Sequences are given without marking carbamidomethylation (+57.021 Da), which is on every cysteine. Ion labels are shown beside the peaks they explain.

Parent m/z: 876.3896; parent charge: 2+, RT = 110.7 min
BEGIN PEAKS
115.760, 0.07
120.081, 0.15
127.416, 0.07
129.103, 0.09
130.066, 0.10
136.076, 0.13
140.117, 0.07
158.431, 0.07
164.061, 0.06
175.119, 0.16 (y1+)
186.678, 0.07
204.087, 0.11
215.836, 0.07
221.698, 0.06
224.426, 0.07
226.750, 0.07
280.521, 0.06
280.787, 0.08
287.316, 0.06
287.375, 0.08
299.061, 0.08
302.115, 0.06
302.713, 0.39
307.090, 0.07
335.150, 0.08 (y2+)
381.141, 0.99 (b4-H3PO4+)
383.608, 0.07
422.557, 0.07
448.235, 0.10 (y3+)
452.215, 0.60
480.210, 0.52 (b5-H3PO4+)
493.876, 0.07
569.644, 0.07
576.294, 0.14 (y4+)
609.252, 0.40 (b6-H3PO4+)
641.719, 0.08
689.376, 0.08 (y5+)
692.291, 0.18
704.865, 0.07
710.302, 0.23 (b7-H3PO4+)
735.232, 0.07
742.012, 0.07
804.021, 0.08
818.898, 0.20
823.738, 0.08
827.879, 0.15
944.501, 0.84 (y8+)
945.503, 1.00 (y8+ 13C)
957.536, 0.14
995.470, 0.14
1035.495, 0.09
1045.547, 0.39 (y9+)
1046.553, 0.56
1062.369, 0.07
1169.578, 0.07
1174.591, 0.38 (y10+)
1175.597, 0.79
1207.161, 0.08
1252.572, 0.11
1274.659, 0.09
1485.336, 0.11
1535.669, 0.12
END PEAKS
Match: [Acetyl]-S[Phospho]GPDVETPSAIQICR
Confidence: very high, 99%
PTMs: acetylation on the N-terminus and phosphorylation on S1
Theoretical neutral mass: 1750.7597 Da
Precursor mass error: +2.8 ppm
Matched intensity: 46%
Bonds covered: 8 of 14
Neutral mass: 1750.765 Da
Residues the ladder does not order: S1-V5, P8-A10

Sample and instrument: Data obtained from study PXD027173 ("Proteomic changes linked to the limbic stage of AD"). Species of origin: Homo sapiens. Sample details: material: brain tissue, perirhinal cortex; clinical group: Alzheimer's disease (Braak stage III-IV); extract: Fe(III)-IMAC phosphopeptide enrichment. Digestion protease: trypsin. Acquisition details: instrument Q Exactive HF, fragmentation HCD.